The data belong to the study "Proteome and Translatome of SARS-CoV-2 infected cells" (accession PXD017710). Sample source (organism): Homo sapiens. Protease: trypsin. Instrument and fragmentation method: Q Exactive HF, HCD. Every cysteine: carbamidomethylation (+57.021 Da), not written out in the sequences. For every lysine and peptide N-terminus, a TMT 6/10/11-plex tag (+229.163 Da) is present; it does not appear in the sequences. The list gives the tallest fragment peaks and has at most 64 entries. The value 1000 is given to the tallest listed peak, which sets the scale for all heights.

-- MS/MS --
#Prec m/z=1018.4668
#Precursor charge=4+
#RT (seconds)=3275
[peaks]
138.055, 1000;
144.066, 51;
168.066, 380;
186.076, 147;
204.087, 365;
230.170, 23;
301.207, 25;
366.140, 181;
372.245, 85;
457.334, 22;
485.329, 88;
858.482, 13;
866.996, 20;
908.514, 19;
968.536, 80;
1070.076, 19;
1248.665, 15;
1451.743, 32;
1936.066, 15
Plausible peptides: {"AAIPSALDTNSSK plus an N-glycan near 2337 Da; its composition is open, taking the precursor as the M+1 isotope peak": "strong, 90%"}
Marked peaks: HexNAc fragment 138.055, HexNAc-2H2O 168.066, HexNAc 204.087, HexHexNAc 366.140, HexNAc-H2O 186.076, b3 485.329, b2 372.245, Y1++ 968.536, HexNAc fragment 144.066, b1 301.207, tag ion 230.170, a3 457.334, Y0++ 866.996, Y2++ 1070.076, y10 1248.665, Y1 1936.066